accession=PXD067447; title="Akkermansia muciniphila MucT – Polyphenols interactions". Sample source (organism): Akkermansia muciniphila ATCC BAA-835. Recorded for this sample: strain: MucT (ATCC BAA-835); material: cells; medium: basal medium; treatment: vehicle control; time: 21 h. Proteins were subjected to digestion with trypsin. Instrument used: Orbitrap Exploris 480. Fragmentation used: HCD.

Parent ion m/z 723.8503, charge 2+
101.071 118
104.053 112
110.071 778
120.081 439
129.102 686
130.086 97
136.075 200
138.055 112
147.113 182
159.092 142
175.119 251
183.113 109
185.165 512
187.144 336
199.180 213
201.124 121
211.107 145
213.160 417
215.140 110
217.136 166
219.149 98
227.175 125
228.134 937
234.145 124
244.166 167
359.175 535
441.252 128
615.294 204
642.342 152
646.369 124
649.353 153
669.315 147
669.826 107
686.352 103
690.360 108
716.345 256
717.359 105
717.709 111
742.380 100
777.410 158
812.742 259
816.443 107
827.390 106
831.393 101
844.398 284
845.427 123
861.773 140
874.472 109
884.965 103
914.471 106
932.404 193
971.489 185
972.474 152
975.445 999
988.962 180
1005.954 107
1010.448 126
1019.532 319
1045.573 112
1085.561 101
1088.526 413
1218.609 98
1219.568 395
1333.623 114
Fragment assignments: 101.071 imm. Q, 104.053 imm. M, 120.081 imm. F, 129.102 y1-H2O, 130.086 y1-NH3, 147.113 y1, 211.107 b2-NH3, 228.134 b2, 359.175 b3, 441.252 y3, 615.294 y4, 716.345 y5, 844.398 y6, 975.445 y7, 1088.526 y8, 1219.568 y9, 1333.623 y10
Peptide: INMIMQTC[+71.0371]FFK
How sure: high
Mods: propionamide on C8 | Chemical formula: C65H103N15O16S3 | Calculated mass: 1445.6869 Da | Mass error: -0.6 ppm | Matched intensity: 43% | Backbone bonds with an ion: 9 of 10 | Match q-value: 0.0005 | Species: Akkermansia muciniphila | Neutral mass: 1445.686 Da | Residues the ladder does not order: none